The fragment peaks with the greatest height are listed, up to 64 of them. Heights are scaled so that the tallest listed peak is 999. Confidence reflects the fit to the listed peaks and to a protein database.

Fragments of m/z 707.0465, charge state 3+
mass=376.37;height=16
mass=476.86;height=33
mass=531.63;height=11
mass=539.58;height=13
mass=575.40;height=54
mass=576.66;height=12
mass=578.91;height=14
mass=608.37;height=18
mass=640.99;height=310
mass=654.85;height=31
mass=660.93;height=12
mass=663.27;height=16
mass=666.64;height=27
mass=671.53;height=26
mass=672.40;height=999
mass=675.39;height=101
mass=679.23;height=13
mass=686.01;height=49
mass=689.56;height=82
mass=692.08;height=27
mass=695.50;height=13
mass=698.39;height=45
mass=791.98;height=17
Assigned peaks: nothing assigned
Rank 1: no reliable match
Neutral mass: 2118.118 Da

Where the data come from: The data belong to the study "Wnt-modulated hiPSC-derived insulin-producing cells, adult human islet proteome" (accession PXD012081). Material from Homo sapiens was analysed. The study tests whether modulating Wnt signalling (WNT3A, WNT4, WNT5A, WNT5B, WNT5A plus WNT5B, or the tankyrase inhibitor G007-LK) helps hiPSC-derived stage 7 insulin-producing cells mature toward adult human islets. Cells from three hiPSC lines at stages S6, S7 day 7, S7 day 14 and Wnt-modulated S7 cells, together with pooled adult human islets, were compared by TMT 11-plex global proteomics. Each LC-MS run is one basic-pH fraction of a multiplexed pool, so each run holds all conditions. The proteins had been digested by trypsin. Acquisition: CID on Orbitrap Fusion. MS2 resolution: low (0.5 m/z tolerance).